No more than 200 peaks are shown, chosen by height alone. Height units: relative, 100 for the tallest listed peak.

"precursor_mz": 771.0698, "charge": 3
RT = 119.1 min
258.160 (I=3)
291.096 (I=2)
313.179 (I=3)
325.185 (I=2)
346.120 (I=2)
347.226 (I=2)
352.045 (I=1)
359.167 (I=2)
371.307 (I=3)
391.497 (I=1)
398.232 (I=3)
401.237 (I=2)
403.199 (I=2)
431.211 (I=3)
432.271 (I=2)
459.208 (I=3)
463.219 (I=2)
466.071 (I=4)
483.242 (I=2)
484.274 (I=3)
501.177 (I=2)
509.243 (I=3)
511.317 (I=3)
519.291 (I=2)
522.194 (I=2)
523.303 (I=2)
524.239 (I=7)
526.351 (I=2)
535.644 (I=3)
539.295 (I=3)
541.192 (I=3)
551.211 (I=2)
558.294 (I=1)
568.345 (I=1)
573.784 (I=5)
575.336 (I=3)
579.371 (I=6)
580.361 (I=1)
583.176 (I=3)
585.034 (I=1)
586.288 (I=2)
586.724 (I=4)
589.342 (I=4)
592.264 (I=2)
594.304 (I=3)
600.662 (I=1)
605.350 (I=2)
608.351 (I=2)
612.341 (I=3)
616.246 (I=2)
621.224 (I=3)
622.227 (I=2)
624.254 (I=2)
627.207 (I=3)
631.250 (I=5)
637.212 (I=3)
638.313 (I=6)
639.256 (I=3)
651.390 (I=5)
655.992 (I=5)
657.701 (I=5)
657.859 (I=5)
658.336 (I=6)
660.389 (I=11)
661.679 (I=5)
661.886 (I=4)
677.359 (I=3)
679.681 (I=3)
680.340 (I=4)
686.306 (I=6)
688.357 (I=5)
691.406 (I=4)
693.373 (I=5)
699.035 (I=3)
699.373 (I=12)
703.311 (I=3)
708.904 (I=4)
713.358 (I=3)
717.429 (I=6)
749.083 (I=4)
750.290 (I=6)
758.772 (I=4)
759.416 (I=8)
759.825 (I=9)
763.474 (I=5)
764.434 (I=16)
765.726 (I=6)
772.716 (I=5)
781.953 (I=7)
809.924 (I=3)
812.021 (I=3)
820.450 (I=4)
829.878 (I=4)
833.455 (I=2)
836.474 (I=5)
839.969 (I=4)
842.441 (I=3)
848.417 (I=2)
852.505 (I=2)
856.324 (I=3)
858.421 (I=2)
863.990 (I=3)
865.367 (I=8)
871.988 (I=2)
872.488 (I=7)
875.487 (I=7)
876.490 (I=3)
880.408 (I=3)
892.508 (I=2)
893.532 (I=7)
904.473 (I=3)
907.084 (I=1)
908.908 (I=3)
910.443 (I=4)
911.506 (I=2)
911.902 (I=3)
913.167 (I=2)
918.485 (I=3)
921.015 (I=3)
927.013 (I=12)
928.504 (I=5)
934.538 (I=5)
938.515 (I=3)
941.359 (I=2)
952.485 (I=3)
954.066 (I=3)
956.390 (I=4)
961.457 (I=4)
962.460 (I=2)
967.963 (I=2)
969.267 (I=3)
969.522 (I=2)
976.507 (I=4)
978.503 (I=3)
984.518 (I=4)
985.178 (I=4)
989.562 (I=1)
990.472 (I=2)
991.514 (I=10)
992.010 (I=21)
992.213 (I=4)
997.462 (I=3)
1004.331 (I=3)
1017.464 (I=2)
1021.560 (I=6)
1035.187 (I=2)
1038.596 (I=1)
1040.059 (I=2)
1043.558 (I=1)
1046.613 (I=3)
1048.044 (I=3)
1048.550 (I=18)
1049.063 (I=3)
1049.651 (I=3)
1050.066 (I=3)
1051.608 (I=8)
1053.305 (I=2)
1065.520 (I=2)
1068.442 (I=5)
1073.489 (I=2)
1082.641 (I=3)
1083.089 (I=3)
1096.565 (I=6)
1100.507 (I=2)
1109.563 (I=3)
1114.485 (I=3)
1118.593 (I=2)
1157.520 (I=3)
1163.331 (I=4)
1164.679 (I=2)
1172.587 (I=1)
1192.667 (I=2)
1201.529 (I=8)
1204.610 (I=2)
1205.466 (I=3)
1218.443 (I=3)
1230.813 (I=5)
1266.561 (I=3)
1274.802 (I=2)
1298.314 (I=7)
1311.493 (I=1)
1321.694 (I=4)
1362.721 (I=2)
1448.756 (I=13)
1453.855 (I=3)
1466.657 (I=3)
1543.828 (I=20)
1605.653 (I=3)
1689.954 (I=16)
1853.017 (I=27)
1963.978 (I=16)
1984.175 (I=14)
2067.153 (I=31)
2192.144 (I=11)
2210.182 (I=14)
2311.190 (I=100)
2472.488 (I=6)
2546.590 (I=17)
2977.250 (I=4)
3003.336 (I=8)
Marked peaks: 431.21 a4; 459.21 b4; 575.34 y9^2; 579.37 y4; 651.39 y11-H2O^2; 660.39 y11^2; 750.29 b6; 763.47 y6; 836.47 y14-H2O^2; 858.42 b15-NH3^2; 875.49 y7-NH3; 876.49 y7-NH3 M+1; 892.51 y7; 918.49 y15-NH3^2; 927.01 y15^2; 991.51 y16^2; 992.01 y16^2 M+1; 1021.56 y8; 1048.04 y17^2; 1096.57 y18-H2O^2; 1689.95 y14; 1853.02 y15; 1963.98 y16-H2O; 2192.14 y18-H2O; 2311.19 precursor
Best hit: TDLEM[Dioxidation]QIEGLKEELAYLRK
Match confidence: 90%
Modifications: dioxidation on M5
Elemental formula: C100H167N25O35S
Matched intensity: 30%
Organism: Homo sapiens

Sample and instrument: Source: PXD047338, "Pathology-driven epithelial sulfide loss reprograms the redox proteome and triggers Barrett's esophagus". The sample is from Homo sapiens. Biopsies lysed in HEN buffer with NBF-Cl; persulfidated proteins enriched (dimedone-based switch) or total proteome after methanol/chloroform precipitation; trypsin digestion, HLB desalting; nanoLC C18 gradient, timsTOF Pro 2 PASEF DDA; PEAKS Online. Sample details: material: esophageal biopsy. The protease used was trypsin. Acquisition instrument: timsTOF Pro 2.